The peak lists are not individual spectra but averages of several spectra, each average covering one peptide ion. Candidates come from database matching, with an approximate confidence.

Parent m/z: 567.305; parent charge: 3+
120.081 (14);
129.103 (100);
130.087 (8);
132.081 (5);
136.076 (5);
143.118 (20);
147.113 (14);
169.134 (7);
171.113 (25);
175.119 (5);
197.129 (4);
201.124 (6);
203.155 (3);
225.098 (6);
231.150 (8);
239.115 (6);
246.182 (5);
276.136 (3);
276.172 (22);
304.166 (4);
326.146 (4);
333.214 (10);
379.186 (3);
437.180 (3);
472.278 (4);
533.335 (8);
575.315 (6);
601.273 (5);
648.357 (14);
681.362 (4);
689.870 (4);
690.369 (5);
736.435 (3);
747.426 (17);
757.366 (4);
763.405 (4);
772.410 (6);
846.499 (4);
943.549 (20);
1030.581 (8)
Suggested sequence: [Carbamidomethyl]-VFQTHSPVVDSISVK
Estimated confidence: near certain, 99%
Cleavages seen: 11 of 14; From protein: Large ribosomal subunit protein bL19 (rplS, P0A7K6); Location: 73-87; Species: Escherichia coli
Peak identities: 120.081 is immonium F | 129.103 is a(1) | 130.087 is y(1)-NH3 | 147.113 is y(1) | 169.134 is int. PV-CO | 197.129 is int. PV | 201.124 is int. SI | 225.098 is int. HS | 239.115 is int. TH | 246.182 is y(2) | 276.136 is int. FQ | 276.172 is a(2) | 304.166 is b(2) | 326.146 is int. THS | 333.214 is y(3) | 379.186 is b(6) 2+ | 472.278 is y(9) 2+ | 533.335 is y(5) | 575.315 is y(11)-H2O 2+ | 648.357 is y(6) | 689.870 is y(13)-H2O 2+ | 690.369 is y(13)-NH3 2+ | 747.426 is y(7) | 757.366 is b(6) | 763.405 is y(14)-H2O 2+ | 772.410 is y(14) 2+ | 846.499 is y(8) | 943.549 is y(9) | 1030.581 is y(10)

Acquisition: Sample origin: Escherichia coli. Fragmentation was done with HCD.